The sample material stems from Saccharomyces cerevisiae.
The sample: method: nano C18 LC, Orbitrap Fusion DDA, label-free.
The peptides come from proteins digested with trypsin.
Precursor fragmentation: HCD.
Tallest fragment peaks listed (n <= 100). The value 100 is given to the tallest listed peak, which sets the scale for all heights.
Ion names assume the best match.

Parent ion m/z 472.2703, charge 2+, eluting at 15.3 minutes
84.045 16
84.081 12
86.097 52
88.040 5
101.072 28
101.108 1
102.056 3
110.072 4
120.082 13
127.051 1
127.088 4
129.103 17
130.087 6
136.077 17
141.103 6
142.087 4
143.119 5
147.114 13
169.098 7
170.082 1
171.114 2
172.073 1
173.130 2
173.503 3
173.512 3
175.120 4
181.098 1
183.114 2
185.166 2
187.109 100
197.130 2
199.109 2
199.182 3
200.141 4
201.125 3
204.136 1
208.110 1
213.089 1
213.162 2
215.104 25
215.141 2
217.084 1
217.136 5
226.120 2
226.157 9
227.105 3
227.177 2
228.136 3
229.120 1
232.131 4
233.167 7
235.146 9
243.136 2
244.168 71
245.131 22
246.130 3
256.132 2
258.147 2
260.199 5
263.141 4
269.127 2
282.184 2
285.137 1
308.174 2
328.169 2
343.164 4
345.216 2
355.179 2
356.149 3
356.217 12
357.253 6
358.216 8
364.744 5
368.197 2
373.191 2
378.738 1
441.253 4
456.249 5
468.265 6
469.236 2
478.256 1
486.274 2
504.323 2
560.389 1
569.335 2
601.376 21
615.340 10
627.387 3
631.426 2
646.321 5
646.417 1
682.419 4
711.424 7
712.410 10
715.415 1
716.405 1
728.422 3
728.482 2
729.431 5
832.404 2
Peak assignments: 147.114 -> y1+; 244.168 -> y2+; 357.253 -> y3+; 504.323 -> y4+; 601.376 -> y5+; 729.431 -> y6+; 215.104 -> b2+; 343.164 -> b3+; 129.103 -> y1-H2O+; 130.087 -> y1-NH3+; 226.157 -> y2-H2O+; 712.410 -> y6-NH3+; 88.040 -> a1+; 187.109 -> a2+; 200.141 -> int VQ-CO; 217.136 -> int PF-CO; 226.120 -> int QP; 228.136 -> int VQ; 245.131 -> int PF; 358.216 -> int PFI; 373.191 -> int QPF; 486.274 -> int QPFI; 84.045 -> immonium Q-NH3; 84.081 -> immonium K-NH3; 86.097 -> immonium L/I; 101.072 -> immonium Q; 101.108 -> immonium K; 120.082 -> immonium F
Top hit: DVQPFIPK (secure, 99%)
Modifications: none
Formula: C45H70N10O12
Mass error: +9.1 ppm
Share of listed intensity explained: 66%
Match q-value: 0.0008
Species: Saccharomyces cerevisiae
Neutral mass: 942.526 Da